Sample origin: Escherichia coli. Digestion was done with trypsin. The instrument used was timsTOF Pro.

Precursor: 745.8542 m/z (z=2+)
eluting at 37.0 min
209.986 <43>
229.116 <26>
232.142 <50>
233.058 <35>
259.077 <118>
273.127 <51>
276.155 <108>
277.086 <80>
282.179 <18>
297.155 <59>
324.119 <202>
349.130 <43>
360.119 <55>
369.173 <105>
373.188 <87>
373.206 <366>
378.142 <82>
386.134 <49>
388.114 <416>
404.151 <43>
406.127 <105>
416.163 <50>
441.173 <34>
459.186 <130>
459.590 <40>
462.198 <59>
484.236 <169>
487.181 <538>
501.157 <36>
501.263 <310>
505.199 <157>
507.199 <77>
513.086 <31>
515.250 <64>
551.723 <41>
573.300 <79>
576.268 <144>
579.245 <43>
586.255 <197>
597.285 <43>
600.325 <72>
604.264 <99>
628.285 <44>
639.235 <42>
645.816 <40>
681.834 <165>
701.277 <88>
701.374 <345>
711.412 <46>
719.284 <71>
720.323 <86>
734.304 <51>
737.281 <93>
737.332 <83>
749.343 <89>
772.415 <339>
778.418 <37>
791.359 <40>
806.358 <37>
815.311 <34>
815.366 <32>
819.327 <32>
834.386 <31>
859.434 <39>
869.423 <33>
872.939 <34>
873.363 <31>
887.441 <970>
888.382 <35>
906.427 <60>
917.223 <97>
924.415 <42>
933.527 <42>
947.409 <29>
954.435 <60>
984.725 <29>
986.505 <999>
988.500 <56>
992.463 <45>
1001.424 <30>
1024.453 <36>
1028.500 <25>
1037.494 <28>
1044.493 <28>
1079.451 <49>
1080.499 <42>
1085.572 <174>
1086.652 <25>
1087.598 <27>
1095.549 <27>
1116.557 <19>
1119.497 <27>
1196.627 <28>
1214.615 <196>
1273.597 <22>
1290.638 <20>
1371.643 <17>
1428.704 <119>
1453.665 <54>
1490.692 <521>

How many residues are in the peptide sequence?
13 residues.

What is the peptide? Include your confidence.
EM[Oxidation]EVVDATVQPEK
Match confidence: very strong, 99%

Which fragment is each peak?
986.505: y9
887.441: y8
487.181: b4-H2O
1490.692: precursor
388.114: b3-H2O
373.206: y3
701.374: y6
772.415: y7
501.263: y4
586.255: b5-H2O
1214.615: y11
1085.572: y10
484.236: y4-NH3
505.199: b4
576.268: a5
259.077: b2-H2O
276.155: y2
406.127: b3
604.264: b5
701.277: b6-H2O
737.332: precursor-NH3(2+)
277.086: b2
600.325: y5
719.284: b6
869.423: y8-H2O
873.363: b8-H2O
1196.627: y11-H2O
229.116: int. EV

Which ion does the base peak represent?
m/z 986.505 is labelled y9, which refers to the last 9 residues (VDATVQPEK), charge 1+.

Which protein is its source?
Uncharacterized lipoprotein YceB (yceB, P0AB26), residues 115 to 127.

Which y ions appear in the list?
y2, y3, y4, y5, y6, y7, y8, y9, y10 and y11.